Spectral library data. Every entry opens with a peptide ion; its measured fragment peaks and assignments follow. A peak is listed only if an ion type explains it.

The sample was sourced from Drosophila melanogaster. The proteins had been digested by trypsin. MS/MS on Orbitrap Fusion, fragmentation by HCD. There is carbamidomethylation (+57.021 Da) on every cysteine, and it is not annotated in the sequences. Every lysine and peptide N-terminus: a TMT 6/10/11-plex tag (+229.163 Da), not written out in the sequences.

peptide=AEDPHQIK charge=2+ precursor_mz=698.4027
110.071 8 <imm(H)> / 230.169 39 <cleaved tag> / 235.118 19 <internal PH> / 273.210 6 <a1>
301.207 10 <b1> / 363.177 12 <internal PHQ> / 376.275 28 <y1> / 390.201 4 <b5(2+)>
402.254 7 <a2> / 430.249 15 <b2> / 476.260 5 <internal PHQI> / 489.359 18 <y2>
545.276 100 <b3> / 599.407 6 <y3-H2O> / 600.391 7 <y3-NH3> / 617.418 24 <y3>
642.330 4 <b4> / 689.399 5 <p-H2O(2+)> / 751.392 6 <a5> / 754.477 14 <y4>
779.387 14 <b5> / 851.529 72 <y5> / 879.450 7 <a6> / 907.446 9 <b6>
966.556 5 <y6> / 1020.531 9 <b7>
ID confidence: 0.99

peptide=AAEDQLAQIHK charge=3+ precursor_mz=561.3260
110.071 30 <imm(H)> / 200.103 6 <internal AQ> / 230.170 70 <cleaved tag> / 244.093 5 <internal DQ>
257.170 27 <y2(2+)> / 301.207 6 <b1> / 372.244 14 <b2> / 376.275 100 <y1>
501.286 21 <b3> / 513.334 49 <y2> / 616.313 52 <b4> / 626.418 16 <y3>
716.376 11 <a5> / 737.451 6 <y4-NH3> / 744.372 76 <b5> / 754.474 7 <y4>
825.516 6 <y5> / 829.461 6 <a6> / 857.457 14 <b6> / 928.493 15 <b7>
1056.551 9 <b8>
ID confidence: 0.99